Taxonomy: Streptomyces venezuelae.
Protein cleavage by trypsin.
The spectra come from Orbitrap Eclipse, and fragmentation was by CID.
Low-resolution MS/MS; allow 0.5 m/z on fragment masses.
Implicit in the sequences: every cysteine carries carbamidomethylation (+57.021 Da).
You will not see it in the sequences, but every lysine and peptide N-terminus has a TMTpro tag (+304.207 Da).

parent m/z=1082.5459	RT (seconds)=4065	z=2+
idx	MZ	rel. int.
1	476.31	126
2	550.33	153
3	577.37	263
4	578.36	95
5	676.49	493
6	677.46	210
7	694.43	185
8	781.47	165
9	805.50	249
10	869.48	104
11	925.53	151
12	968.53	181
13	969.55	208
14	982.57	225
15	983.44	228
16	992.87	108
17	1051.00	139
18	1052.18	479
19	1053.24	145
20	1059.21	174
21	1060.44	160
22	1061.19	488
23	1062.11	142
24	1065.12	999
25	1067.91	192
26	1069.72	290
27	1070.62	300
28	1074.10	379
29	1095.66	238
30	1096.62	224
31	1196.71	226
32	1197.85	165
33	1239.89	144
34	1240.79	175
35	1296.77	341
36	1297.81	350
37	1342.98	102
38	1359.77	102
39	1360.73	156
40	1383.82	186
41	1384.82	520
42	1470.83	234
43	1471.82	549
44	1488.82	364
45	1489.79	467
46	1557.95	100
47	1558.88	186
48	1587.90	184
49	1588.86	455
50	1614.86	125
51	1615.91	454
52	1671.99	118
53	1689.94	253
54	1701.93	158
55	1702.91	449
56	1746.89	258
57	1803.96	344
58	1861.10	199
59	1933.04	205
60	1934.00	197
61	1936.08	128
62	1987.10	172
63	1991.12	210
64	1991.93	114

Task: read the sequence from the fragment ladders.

The neutral mass is 2163.077 Da for the 2+ precursor at m/z 1082.5459.

y series, C-terminal end first, starting from the mass of water plus a proton (19.018):
y 476.31: +457.29 = an unresolved gap
y 577.37: +101.06 = T
y 676.49: +99.12 = V
y 805.50: +129.01 = E
y 968.53: +163.03 = Y
y 1069.72: +101.19 = T
y 1296.77: +227.05 = a gap (could be A + R, or L/I + N, or Q + V, in either order)
y 1383.82: +87.05 = S
y 1470.83: +87.01 = S
y 1557.95: +87.12 = S
y 1614.86: +56.91 = G
y 1701.93: +87.07 = S
The gap from the last y ion to the whole peptide (MH+) is 462.15, which corresponds to a gap (could be A + S, or G + T, after taking off the terminal +304.21, in either order)

b ions in order from the N-terminus, measured from a proton (1.007):
b 550.33: +549.32 = a gap (could be M + N, after taking off the terminal +304.21, in either order)
b 694.43: +144.10 = a gap (could be G + S, in either order)
b 781.47: +87.04 = S
b 925.53: +144.06 = a gap (could be G + S, in either order)
b 982.57: +57.04 = G
b 1095.66: +113.09 = L/I
b 1196.71: +101.05 = T
b 1359.77: +163.06 = Y
b 1488.82: +129.05 = E
b 1587.90: +99.08 = V

The complement of y 1296.77 lies 57.21 from b 925.53: G

The steps fix [462.15]SGSSSGGLTYEVT[457.29], where a mass stands for residues that they leave open. Leu and Ile weigh the same, so both are written L.

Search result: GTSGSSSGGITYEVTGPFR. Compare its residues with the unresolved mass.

462.15 = (+304.21)-GT (calculated 462.276)
457.29 = GPFR (calculated 457.244)
Whole peptide: calculated 2163.077 Da, measured 2163.077.

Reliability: 99%
Assignments: y4+ = 476.31; y5+ = 577.37; y6+ = 676.49; y7+ = 805.50; y8+ = 968.53; y9+ = 1069.72; y12+ = 1296.77; y13+ = 1383.82; y14+ = 1470.83; y15+ = 1557.95; y16+ = 1614.86; y17+ = 1701.93; b3+ = 550.33; b5+ = 694.43; b6+ = 781.47; b8+ = 925.53; b9+ = 982.57; b10+ = 1095.66; b11+ = 1196.71; b12+ = 1359.77; b13+ = 1488.82; b14+ = 1587.90; y5+ 13C = 578.36; y6+ 13C = 677.46; b11+ 13C = 1197.85; y12+ 13C = 1297.81